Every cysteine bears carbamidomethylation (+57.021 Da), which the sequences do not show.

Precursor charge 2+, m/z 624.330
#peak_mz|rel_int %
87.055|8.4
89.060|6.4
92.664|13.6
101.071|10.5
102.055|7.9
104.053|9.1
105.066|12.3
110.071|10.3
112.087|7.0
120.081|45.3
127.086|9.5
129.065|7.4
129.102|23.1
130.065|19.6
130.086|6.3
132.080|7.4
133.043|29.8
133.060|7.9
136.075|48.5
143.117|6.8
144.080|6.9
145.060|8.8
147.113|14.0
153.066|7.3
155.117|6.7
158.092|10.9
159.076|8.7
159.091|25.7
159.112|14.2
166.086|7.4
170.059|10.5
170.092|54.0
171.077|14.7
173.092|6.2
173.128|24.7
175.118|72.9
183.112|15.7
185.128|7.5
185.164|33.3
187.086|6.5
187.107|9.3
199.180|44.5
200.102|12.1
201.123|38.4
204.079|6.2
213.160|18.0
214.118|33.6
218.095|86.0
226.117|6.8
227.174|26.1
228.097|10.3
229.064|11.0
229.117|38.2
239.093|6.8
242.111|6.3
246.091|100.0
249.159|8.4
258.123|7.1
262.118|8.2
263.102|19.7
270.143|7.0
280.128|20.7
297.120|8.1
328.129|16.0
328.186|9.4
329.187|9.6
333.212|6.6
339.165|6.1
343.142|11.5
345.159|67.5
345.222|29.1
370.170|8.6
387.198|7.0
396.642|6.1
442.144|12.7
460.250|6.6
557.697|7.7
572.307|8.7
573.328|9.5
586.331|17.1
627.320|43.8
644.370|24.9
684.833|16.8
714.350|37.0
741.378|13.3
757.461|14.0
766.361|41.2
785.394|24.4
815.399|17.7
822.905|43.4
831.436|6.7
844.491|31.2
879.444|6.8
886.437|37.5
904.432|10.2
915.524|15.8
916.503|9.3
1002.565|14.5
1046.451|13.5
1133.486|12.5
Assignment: SGTSASLAIS[Formyl]GLR 40%
Neutral mass: 1246.645 Da
Assigned peaks:
112.09: imm R-NH3
145.06: b2
158.09: y1-NH3
175.12: y1
228.10: b3-H2O
345.22: y3
460.25: y4
572.31: y12-NH3++
573.33: y5
644.37: y6
757.46: y7
844.49: y8
915.52: y9
1002.57: y10

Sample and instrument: The sample was prepared from Homo sapiens. Experimental condition: material: saliva. Protein digestion was performed with trypsin. Instrument: Q Exactive (fragmentation by HCD).